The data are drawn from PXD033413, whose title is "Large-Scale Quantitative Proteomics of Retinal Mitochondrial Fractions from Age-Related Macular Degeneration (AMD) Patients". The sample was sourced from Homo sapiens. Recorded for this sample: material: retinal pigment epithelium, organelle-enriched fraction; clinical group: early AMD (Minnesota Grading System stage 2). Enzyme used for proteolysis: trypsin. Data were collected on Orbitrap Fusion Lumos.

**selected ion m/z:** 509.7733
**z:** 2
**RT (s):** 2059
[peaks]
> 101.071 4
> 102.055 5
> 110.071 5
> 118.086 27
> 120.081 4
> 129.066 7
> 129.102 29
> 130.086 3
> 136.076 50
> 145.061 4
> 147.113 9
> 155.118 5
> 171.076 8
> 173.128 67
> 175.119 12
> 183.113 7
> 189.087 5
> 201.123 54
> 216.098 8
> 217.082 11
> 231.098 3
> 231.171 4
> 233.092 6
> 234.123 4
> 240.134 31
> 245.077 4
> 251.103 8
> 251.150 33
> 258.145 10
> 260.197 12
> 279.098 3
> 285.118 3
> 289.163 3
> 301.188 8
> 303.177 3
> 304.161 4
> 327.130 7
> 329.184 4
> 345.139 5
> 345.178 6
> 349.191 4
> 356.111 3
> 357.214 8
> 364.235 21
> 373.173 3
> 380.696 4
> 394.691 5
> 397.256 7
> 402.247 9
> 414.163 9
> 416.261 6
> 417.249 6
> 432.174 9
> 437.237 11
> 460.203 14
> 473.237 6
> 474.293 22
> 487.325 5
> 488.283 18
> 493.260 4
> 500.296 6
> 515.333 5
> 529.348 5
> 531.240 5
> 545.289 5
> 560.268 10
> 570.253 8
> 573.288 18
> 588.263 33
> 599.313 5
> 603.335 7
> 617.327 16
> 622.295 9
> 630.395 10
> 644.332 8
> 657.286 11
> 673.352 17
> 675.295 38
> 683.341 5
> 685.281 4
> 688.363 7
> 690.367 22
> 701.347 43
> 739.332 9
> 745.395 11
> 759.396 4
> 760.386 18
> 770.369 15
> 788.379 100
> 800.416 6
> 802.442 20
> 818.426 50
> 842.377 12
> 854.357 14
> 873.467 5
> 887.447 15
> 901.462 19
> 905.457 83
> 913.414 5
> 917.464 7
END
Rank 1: ISGASEKDIV
Reliability: 0.99
PTMs: none | Elemental formula: C43H75N11O17 | Precursor mass error: -2.2 ppm | Share of listed intensity explained: 50% | Bonds covered: 9 of 9 | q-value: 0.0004
Peak labels: 101.071 -> GA-CO internal, 102.055 -> imm. E, 118.086 -> y1, 129.066 -> GA internal, 145.061 -> SG internal, 173.128 -> a2, 183.113 -> b2-H2O, 189.087 -> SE-CO internal, 201.123 -> b2, 216.098 -> SGA internal, 217.082 -> SE internal, 231.171 -> y2, 240.134 -> b3-H2O, 258.145 -> b3, 301.188 -> a4, 329.184 -> b4, 345.139 -> GASE internal, 345.178 -> SEK internal, 357.214 -> KDI internal, 373.173 -> EKD internal, 394.691 -> b8^2, 460.203 -> SEKD internal, 474.293 -> y4, 603.335 -> y5, 673.352 -> b7, 690.367 -> y6, 760.386 -> a8, 770.369 -> b8-H2O, 788.379 -> b8, 800.416 -> y8-H2O, 818.426 -> y8, 873.467 -> a9, 887.447 -> y9-H2O, 901.462 -> b9, 905.457 -> y9